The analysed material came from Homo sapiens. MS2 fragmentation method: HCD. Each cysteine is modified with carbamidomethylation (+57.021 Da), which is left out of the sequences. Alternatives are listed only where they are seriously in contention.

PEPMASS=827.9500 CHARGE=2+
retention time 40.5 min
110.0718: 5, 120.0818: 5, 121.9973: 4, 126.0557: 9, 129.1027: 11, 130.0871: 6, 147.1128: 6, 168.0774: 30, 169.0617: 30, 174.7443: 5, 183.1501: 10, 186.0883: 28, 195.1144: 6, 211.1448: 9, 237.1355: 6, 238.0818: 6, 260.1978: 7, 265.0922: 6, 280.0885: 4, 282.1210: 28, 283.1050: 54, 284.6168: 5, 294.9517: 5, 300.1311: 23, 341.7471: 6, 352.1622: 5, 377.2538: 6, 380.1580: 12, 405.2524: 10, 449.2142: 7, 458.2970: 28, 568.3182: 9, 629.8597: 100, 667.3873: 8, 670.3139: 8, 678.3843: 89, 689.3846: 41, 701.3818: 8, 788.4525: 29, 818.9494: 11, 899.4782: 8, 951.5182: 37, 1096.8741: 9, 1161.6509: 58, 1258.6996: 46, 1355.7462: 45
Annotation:
y1-H2O 129.1027
y1-NH3 130.0871
y1 147.1128
b2-H2O 168.0774
b2-NH3 169.0617
internal-PI-CO 183.1501
b2 186.0883
internal-PP 195.1144
internal-PI 211.1448
y2 260.1978
b3-H2O 282.1210
b3-NH3 283.1050
b3 300.1311
b4-NH3 380.1580
internal-PPPI 405.2524
y4 458.2970
internal-PPPIY 568.3182
y12++ 629.8597
internal-PPPIYV 667.3873
y13++ 678.3843
y7 689.3846
y8 788.4525
precursor-H2O++ 818.9494
y9 951.5182
y11 1161.6509
y12 1258.6996
y13 1355.7462
Assignment: QGNPPPIYVGSSPTLK - firm
Molecular formula: C75H119N19O23
Precursor error: +7.7 ppm
Source protein: N-acetylgalactosaminyltransferase 7 (GALNT7, Q86SF2)
Protein's organism: Homo sapiens
Observed mass: 1653.885 Da
Order taken from the database: Q1-G2, P6-I7, G10-S12, P13-T14